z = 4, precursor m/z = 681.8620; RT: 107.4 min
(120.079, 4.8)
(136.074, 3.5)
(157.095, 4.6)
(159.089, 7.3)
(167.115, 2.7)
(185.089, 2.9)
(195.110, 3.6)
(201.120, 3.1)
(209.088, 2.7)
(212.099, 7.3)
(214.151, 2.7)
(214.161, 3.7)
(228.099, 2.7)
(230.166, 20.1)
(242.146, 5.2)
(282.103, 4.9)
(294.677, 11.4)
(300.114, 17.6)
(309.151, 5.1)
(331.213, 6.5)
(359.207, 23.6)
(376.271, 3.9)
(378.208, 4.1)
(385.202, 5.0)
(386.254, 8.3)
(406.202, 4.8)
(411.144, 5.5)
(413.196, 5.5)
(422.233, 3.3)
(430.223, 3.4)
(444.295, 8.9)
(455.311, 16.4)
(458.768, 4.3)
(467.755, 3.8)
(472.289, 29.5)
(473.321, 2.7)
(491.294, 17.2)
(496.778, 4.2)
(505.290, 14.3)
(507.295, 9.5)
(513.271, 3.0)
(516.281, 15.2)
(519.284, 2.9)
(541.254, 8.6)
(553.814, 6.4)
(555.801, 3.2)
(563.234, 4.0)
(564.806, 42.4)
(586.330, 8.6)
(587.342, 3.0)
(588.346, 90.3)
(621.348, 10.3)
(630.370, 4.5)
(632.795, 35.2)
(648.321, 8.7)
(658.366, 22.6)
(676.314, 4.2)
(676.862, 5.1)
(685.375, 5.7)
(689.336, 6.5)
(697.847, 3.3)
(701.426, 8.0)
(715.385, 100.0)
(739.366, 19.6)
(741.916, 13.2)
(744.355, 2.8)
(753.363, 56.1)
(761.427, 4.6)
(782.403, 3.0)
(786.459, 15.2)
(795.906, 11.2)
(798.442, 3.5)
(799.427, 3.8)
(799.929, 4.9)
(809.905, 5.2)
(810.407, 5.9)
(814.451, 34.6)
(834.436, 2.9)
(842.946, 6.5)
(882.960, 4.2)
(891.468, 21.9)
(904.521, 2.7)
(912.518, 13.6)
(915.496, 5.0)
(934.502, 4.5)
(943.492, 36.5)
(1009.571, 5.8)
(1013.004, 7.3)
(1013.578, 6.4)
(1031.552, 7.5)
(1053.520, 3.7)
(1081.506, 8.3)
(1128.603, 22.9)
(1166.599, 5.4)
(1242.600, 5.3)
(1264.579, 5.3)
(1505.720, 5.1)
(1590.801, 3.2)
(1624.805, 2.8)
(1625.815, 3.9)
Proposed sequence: none found
Precursor neutral mass: 2723.419 Da

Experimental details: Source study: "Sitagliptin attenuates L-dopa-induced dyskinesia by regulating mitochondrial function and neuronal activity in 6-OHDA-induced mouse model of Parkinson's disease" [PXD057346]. Species: Mus musculus. Conditions of this sample: run type: fraction series; material: striatum; mixed conditions: vehicle + L-dopa and sitagliptin + L-dopa; fraction: fraction 01. Proteins were subjected to digestion with trypsin. Fragmentation was carried out by HCD, with Orbitrap Exploris 240 as the instrument.